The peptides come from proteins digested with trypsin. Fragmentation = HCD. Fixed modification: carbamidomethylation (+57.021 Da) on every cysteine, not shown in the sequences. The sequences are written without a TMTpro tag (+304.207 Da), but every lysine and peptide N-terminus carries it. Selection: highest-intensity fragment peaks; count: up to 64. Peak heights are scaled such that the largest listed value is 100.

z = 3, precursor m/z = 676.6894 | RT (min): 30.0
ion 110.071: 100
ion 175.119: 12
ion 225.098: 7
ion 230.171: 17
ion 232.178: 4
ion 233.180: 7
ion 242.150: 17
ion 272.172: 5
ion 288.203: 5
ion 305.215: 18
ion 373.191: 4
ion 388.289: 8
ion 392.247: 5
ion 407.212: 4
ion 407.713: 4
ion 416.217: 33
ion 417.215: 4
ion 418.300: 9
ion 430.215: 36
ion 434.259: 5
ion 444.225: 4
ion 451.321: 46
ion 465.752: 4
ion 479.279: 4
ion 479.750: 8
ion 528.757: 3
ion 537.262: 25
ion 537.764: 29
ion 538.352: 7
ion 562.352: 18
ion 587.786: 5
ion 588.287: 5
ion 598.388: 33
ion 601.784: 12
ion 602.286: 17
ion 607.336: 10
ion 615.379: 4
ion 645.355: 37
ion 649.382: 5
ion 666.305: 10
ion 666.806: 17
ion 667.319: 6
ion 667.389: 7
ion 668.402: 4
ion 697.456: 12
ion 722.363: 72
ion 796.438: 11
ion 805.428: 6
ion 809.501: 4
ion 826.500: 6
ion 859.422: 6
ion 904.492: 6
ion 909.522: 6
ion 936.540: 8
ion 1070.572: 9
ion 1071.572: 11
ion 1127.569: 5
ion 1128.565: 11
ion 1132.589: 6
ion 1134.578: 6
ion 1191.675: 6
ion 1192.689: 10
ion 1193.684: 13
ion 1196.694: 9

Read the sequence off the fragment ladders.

Charge 3+ and m/z 676.6894 put the neutral mass of the precursor at 2027.046 Da.

The y ladder begins at 19.018 (water plus a proton) and is read from the C-terminus:
y1 451.321: +432.303 = K(+304.21)
y2 598.388: +147.067 = F
y3 697.456: +99.068 = V
y4 826.500: +129.044 = E
y6 1070.572: +244.072 = perhaps D + E, or M(+15.99) + P (order unknown)
The last y ion falls 957.48 short of MH+, which corresponds to a gap, not read here

b-ion series, N-terminus onward, starting at 1.007 (a proton):
b1 392.247: +391.240 = S with the terminal +304.21
b2 479.279: +87.032 = S
b3 607.336: +128.057 = Q
b4 722.363: +115.027 = D
b5 859.422: +137.059 = H

Between the cleavages of b 859.422 and y 1070.572, by the precursor mass: 99.07 = V

Putting the steps together: SSQDHV{244.072}EVFK. This is not a full sequence.

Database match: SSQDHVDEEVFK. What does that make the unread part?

Gap 244.072 -> DE (244.070)
Total: 2027.046 Da calculated, 2027.046 Da from the precursor.

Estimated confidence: confident
Ion assignments: [(110.071, "H immonium"), (305.215, "intact tag"), (392.247, "b1+"), (430.215, "b5++"), (451.321, "y1+"), (479.279, "b2+"), (479.750, "b6++"), (537.262, "b7++"), (537.764, "b7++ 13C"), (598.388, "y2+"), (601.784, "b8++"), (602.286, "b8++ 13C"), (607.336, "b3+"), (666.305, "b9++"), (697.456, "y3+"), (722.363, "b4+"), (826.500, "y4+"), (859.422, "b5+"), (1070.572, "y6+"), (1071.572, "y6+ 13C")]